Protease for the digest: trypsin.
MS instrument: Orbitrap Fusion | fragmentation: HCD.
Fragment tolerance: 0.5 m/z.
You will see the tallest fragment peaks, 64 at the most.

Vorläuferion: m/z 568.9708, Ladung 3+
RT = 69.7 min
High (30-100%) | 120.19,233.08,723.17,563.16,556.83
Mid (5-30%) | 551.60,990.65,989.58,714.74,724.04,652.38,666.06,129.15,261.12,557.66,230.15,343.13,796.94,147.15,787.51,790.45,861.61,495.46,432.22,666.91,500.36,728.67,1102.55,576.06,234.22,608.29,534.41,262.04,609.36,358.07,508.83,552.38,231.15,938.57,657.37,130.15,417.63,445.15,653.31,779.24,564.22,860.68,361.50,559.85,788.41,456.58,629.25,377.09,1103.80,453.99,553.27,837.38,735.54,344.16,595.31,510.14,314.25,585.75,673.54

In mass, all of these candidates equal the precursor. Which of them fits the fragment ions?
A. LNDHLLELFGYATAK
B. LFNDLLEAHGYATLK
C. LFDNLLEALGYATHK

Candidate B. Match counts for b and y ions: 5 for A, 15 for B and 10 for C.

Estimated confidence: confident
Peak labels:
Imm-F 120.19
a2 233.08
y13++ or b13++ 723.17
p-H2O+++ 563.16
y9 989.58
y6 652.38
y12++ 666.06
y1-H2O 129.15
b2 261.12
y1 147.15
y9++ 495.46
y4 432.22
y10 1102.55
y11++ 608.29
y6 isotope 653.31
y5 595.31